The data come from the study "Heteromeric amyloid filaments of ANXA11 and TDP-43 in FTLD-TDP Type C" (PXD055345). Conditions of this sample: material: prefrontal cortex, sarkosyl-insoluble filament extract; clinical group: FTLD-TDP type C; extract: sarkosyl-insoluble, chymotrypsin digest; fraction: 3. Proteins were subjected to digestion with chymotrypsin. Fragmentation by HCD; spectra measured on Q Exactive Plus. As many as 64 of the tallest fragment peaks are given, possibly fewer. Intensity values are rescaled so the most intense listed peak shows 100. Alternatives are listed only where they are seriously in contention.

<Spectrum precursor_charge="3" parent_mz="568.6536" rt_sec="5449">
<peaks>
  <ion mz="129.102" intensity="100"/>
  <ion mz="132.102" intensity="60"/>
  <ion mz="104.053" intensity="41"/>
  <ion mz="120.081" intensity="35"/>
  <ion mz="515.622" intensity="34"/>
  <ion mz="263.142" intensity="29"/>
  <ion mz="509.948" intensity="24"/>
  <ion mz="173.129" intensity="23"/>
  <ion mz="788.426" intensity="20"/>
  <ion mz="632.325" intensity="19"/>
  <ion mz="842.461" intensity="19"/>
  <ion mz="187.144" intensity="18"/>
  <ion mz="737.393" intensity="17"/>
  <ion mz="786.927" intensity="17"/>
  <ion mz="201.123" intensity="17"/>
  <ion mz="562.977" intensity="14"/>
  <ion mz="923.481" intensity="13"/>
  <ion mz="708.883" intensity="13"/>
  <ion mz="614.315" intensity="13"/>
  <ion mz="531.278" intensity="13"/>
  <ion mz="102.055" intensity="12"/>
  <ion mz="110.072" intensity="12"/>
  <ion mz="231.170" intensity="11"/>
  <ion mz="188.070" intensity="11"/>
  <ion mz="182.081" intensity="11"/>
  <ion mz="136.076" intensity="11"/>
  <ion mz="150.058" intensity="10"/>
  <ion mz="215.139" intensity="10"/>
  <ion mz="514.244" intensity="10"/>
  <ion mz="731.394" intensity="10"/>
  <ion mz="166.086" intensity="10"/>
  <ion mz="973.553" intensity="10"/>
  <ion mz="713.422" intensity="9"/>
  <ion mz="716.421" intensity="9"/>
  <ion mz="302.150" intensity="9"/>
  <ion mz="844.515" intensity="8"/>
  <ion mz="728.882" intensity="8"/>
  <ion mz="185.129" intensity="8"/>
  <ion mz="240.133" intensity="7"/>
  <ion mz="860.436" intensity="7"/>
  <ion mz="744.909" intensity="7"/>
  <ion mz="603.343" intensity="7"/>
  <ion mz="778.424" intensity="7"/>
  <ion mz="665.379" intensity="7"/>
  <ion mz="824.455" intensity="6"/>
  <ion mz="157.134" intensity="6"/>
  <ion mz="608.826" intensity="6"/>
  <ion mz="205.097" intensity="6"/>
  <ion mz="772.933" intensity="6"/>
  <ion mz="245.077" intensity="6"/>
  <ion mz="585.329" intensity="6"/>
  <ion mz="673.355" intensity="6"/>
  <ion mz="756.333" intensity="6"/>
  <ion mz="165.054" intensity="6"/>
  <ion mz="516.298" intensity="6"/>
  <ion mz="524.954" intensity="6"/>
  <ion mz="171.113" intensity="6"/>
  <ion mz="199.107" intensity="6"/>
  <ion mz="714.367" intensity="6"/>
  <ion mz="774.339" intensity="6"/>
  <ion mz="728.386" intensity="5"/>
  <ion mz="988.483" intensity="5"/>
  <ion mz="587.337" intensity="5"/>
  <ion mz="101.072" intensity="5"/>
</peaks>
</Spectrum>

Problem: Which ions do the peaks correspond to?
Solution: {"y1": 132.102, "y14++": 788.426, "b6": 632.325, "b13++": 737.393, "b14++": 786.927, "prec-NH3+++": 562.977, "b6-H2O": 614.315, "b5": 531.278, "imm(E)": 102.055, "y2": 231.170, "b7": 731.394, "y8": 973.553, "y6": 716.421, "y7": 844.515, "b13-NH3++": 728.882, "b8": 860.436, "y13++": 744.909, "y5-H2O": 585.329, "b2-NH3": 199.107, "b7-NH3": 714.367, "b13-H2O++": 728.386, "y10++": 587.337}

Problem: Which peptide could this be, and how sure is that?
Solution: KSLSDTVEKLKDEVL (99%)

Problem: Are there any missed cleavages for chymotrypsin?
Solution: 2 left uncut: after L3 and L10.

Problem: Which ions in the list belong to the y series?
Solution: y1, y2, y6, y7, y8, y10, y13 and y14.